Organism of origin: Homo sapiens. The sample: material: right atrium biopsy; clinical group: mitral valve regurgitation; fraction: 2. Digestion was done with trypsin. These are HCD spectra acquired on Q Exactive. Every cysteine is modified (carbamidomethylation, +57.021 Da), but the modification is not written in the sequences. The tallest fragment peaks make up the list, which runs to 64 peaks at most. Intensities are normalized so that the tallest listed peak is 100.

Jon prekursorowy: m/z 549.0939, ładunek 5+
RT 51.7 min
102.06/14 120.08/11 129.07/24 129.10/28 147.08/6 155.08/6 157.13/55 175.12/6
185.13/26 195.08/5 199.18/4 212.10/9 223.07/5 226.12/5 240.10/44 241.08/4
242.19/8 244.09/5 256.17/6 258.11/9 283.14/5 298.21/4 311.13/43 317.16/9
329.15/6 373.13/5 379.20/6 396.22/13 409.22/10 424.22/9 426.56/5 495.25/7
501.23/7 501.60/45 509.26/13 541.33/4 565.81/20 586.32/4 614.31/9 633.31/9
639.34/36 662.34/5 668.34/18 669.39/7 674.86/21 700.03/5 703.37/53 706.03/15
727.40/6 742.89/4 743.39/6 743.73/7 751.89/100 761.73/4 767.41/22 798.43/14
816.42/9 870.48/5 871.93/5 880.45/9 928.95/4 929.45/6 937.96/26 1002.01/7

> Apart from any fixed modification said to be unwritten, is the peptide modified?
The answer is no.

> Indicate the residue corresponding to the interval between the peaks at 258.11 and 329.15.
Gap 71.04: alanine (A), residue mass 71.04.

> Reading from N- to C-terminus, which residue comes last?
Residue: arginine (R).

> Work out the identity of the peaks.
ion	m/z
y1	175.12
y3	409.22
y5	633.31
y5^2+	317.16
y8^2+	509.26
y9^2+	565.81
y10^2+	639.34
y10^3+	426.56
y11^2+	674.86
y12^2+	703.37
y13^2+	751.89
y13^3+	501.60
y14^2+	816.42
y15^2+	880.45
y16^2+	937.96
y17^2+	1002.01
y17^3+	668.34
y18^3+	706.03
y19^3+	743.73
y20^3+	767.41
b2	258.11
b3	329.15
y13-18^2+	742.89
y13-17^2+	743.39
y15-17^2+	871.93
y16-18^2+	928.95
y16-17^2+	929.45
b2-18	240.10
b2-17	241.08
b3-18	311.13
b4-18	424.22
b5-18	495.25
a1	102.06
int. GA	129.07
int. PG	155.08
int. AI-28	157.13
int. AI	185.13
int. PGA	226.12
int. LK	242.19
int. DQ	244.09
int. AIA	256.17
int. IAL	298.21
int. DQE	373.13
int. KDQE	501.23
Imm-F	120.08

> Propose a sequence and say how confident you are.
EQAIALLKDQEPGAFIIRDSHSFR 0.99